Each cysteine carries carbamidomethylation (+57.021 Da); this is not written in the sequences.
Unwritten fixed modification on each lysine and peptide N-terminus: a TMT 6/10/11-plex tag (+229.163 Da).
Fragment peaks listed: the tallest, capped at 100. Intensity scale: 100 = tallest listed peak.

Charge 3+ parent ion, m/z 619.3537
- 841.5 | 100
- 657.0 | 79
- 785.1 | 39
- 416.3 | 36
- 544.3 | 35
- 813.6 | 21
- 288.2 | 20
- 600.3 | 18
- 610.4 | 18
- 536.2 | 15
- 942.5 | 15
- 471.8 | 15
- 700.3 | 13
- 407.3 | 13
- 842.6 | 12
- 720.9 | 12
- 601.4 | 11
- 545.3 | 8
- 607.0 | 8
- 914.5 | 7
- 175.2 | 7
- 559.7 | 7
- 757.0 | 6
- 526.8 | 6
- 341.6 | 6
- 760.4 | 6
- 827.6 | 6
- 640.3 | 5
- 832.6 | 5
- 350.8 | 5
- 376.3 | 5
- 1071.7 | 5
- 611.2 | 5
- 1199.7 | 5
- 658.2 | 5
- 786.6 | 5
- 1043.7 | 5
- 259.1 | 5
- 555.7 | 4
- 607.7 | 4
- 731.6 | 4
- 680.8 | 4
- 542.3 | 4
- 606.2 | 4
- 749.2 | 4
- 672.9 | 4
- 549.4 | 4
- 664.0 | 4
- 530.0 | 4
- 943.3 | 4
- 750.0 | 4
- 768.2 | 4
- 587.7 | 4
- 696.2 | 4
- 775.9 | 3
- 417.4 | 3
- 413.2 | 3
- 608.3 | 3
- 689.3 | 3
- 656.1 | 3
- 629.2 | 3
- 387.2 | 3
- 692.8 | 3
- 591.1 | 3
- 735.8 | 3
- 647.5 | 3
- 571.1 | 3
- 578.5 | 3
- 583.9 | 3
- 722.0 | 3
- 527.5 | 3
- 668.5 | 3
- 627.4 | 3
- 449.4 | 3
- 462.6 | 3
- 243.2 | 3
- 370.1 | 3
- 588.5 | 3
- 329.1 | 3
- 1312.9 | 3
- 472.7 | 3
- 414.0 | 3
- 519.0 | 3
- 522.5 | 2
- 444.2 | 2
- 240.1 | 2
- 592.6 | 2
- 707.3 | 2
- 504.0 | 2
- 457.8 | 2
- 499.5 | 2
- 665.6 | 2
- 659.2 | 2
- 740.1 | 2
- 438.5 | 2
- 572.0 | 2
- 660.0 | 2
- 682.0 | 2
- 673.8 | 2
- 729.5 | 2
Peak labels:
y1	175.2
y2	288.2
b6++	407.3
y3	416.3
y3 isotope	417.4
y7++	457.8
b7++	471.8
b8++	536.2
b3	542.3
y4	544.3
y4 isotope	545.3
b9++	600.3
b4	629.2
b10++	657.0
b5	700.3
b11++	720.9
b12++	785.1
b6	813.6
b13++	841.5
y7	914.5
b7	942.5
b8	1071.7
b9	1199.7
Putative peptide: AQISALEEQLQQIR
Estimated confidence: 99%
PTMs: only the fixed ones
Molecular formula: C77[13C]4H139N22[15N]O26
Calculated monoisotopic mass: 1855.0366 Da
Intensity explained: 61%
Bond coverage: 11 of 13
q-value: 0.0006
From protein: Keratin, type I cytoskeletal 10 (KRT10, P13645)
Organism: Homo sapiens
Observed mass: 1855.039 Da
Residues the ladder does not order: A1-I3

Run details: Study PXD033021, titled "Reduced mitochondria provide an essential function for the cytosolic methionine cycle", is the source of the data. Source organism: Paratrimastix pyriformis. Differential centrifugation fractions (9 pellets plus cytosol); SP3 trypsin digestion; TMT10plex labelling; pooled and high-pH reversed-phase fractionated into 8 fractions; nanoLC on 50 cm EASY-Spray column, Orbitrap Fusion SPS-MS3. Recorded for this sample: material: cells; tmt channels: differential centrifugation subcellular fractions (LOPIT). Cleavage enzyme: trypsin. Instrument used: Orbitrap Fusion. Fragmentation used: CID. Fragments were measured at unit resolution, so match them within 0.5 m/z.